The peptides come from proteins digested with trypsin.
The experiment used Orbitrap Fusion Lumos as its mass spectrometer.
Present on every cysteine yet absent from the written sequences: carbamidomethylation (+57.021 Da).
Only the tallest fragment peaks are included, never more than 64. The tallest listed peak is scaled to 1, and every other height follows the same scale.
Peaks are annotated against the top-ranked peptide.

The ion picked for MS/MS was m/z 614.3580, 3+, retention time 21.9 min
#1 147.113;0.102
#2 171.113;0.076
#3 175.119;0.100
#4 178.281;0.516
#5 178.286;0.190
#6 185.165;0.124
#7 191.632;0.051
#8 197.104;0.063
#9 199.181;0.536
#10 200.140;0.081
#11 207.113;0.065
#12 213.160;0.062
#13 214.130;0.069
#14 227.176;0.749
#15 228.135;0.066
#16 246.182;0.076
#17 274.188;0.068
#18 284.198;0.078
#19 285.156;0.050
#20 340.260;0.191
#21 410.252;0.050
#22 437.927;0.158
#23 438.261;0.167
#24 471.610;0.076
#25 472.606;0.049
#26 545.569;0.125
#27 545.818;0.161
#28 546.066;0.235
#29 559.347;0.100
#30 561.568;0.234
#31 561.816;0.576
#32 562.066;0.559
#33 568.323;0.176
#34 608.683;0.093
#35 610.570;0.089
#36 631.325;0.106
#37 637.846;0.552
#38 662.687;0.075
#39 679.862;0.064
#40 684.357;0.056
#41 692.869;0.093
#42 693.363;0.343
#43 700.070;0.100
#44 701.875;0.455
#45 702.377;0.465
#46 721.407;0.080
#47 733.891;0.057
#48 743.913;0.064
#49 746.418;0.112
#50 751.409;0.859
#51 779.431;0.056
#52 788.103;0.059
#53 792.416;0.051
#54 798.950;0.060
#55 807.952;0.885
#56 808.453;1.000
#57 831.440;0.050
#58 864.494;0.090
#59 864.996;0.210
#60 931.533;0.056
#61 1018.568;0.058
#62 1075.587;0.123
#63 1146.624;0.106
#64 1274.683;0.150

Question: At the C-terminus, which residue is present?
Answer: Arginine (R)

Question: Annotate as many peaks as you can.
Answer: 175.119 y1 +R, 746.418 y7, 931.533 y9 +GK, 1018.568 y10 +S, 1075.587 y11 +G, 1146.624 y12 +A, 1274.683 y14 +GA, 637.846 y14++, 701.875 y15++ +Q, 751.409 y16++ +V, 807.952 y17++ +I, 864.494 y18++ +L, 227.176 b2 +IL, 340.260 b3 +I, 692.869 y15-H2O++, 693.363 y15-NH3++, 798.950 y17-H2O++, 199.181 a2, 608.683 parent-NH3+++, 185.165 IV-CO internal, 200.140 VQ-CO internal, 213.160 IV internal, 228.135 VQ internal, 285.156 VQG internal, 702.377 y15++ M+1, 808.453 y17++ M+1

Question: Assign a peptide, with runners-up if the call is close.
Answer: ILIVQGAAGSGKTSAALQR
Confidence in the match: very strong